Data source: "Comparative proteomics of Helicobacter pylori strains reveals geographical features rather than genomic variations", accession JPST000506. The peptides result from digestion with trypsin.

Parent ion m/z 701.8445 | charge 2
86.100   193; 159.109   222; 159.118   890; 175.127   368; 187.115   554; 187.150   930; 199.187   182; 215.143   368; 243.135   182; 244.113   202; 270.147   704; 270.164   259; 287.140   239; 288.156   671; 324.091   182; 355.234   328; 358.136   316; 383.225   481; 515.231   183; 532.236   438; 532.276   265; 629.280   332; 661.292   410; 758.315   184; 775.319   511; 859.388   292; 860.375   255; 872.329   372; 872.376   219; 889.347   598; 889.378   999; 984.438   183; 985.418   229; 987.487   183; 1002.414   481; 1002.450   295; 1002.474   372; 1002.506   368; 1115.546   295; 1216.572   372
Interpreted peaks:
m/z 661.292: y5
m/z 889.378: y7
m/z 1115.546: y9
m/z 288.156: b3
m/z 758.315: y6-NH3
m/z 270.147: b3-H2O
m/z 358.136: internal-NNE
Proposed sequence: SVTLINNENNER
Estimated confidence: almost certain
Modifications: none
Molecular formula: C56H95N19O23
Share of listed intensity explained: 24%
Bonds covered: 3 of 11
Measured neutral mass: 1401.674 Da
Order not fixed by the main ion series: S1-T3, E8-R12